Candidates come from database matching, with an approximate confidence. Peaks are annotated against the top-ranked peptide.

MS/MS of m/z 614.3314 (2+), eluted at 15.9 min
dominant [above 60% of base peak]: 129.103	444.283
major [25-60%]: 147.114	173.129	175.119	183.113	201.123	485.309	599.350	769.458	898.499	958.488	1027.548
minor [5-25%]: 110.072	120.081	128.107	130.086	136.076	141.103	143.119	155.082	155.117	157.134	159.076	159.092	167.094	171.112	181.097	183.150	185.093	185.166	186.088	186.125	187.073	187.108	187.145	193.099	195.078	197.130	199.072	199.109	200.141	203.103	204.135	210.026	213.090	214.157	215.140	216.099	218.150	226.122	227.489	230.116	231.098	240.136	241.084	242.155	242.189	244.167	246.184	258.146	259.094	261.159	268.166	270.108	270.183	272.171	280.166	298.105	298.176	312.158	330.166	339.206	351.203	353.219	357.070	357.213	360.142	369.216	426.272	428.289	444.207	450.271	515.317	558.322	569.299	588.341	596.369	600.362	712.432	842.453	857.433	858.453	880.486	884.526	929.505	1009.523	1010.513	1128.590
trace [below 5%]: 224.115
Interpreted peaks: 147.11 [y1+], 218.15 [y2+], 428.29 [y4+], 485.31 [y5+], 599.35 [y6+], 712.43 [y7+], 769.46 [y8+], 898.50 [y9+], 1027.55 [y10+], 1128.59 [y11+], 201.12 [b2+], 330.17 [b3+], 1010.51 [b10+], 129.10 [y1-H2O+], 130.09 [y1-NH3+], 200.14 [y2-H2O+], 880.49 [y9-H2O+], 1009.52 [y10-H2O+], 183.11 [b2-H2O+], 312.16 [b3-H2O+], 173.13 [a2+], 268.17 [internal GPI], 360.14 [internal TEE]
Likeliest peptide: VTEEGLNGPIAK (confident, 99%)
Mods: none; Calculated mass: 1226.6507 Da; Explained intensity: 38%; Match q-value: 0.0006; Residues the ladder does not order: P9-I10

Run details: Proteolysis was carried out with trypsin. Instrument used: Q Exactive HF. Fragmentation used: HCD.